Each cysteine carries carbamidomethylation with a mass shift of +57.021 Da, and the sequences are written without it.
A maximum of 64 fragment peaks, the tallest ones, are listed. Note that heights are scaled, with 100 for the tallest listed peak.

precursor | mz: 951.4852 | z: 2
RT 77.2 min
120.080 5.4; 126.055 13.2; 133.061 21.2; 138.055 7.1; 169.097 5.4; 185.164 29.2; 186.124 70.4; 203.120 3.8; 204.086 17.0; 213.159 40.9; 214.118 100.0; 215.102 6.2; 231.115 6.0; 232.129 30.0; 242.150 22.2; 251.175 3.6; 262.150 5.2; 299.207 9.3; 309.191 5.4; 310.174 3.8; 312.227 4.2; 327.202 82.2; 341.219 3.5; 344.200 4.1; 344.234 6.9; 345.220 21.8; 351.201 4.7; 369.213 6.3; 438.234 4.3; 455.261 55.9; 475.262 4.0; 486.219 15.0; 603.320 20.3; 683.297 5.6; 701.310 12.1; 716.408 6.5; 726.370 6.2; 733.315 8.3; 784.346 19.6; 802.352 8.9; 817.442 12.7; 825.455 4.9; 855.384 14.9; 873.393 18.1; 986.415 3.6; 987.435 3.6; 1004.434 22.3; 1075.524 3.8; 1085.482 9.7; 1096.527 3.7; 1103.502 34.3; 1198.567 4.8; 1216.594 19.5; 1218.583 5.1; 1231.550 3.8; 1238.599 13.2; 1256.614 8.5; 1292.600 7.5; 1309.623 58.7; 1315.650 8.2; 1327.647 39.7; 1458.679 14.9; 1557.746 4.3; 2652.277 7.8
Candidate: NVLQPSSVDSQTAMVLVN
How sure: very high, 99%
Runners-up: none
Elemental formula: C80H136N22O29S | Matched intensity: 58% | Bonds covered: 10 of 17 | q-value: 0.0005 | Protein's organism: Gallus gallus | Stretches of unproven order: N1-V2, P5-S7, V8-T12
Fragment assignments:
- y1, 133.061
- y2, 232.129
- b2, 214.118
- b3, 327.202
- b4, 455.261
- b7, 726.370
- b12, 1256.614
- b13, 1327.647
- b14, 1458.679
- b15, 1557.746
- y2-NH3, 215.102
- b3-H2O, 309.191
- b3-NH3, 310.174
- b4-NH3, 438.234
- b12-H2O, 1238.599
- a2, 186.124
- a3, 299.207
- int VL-CO, 185.164
- int MV-CO, 203.120
- int VL, 213.159
- int MV, 231.115
- int LQ, 242.150
- int VLV, 312.227
- int VLQ, 341.219
- int MVL, 344.200
- int PSSVD, 486.219

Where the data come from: Species in the dataset: Homo sapiens and Mus musculus. The proteins had been digested by trypsin. Instrument for these spectra: Q Exactive.